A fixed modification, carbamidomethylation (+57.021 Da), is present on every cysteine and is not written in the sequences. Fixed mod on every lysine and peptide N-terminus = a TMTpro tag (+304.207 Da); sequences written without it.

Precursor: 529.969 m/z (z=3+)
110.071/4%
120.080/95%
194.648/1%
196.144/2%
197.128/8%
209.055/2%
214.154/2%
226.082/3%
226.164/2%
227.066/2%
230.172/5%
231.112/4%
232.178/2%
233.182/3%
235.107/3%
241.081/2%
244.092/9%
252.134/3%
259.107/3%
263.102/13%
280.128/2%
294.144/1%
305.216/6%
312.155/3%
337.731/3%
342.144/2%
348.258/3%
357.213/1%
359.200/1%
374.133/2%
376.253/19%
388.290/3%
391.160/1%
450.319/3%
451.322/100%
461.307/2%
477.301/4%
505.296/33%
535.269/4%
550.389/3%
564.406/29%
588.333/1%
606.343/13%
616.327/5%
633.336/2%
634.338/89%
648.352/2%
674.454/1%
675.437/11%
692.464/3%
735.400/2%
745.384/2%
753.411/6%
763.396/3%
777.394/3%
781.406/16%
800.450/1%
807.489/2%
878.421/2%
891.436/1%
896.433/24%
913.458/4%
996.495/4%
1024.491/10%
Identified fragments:
mz,ion
451.322,y1
226.164,y1^2+
564.406,y2
692.464,y3
807.489,y4
376.253,b1
505.296,b2
634.338,b3
781.406,b4
896.433,b5
1024.491,b6
674.454,y3-18
675.437,y3-17
616.327,b3-18
763.396,b4-18
878.421,b5-18
348.258,a1
477.301,a2
606.343,a3
753.411,a4
996.495,a6
235.107,FD-28 internal
244.092,DQ internal
263.102,FD internal
391.160,FDQ internal
120.080,immonium F
305.216,whole tag
Proposed peptide: AEEFDQIK
Probability correct: 99%
Alternatives: none in contention
Mods: only the fixed ones; Calculated monoisotopic mass: 1586.8801 Da; Neutral mass: 1586.885 Da

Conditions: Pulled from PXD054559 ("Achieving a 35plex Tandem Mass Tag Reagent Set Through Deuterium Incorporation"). Species: Homo sapiens. Conditions of this sample: material: cells. Cleaved with trypsin. Fragmentation by HCD.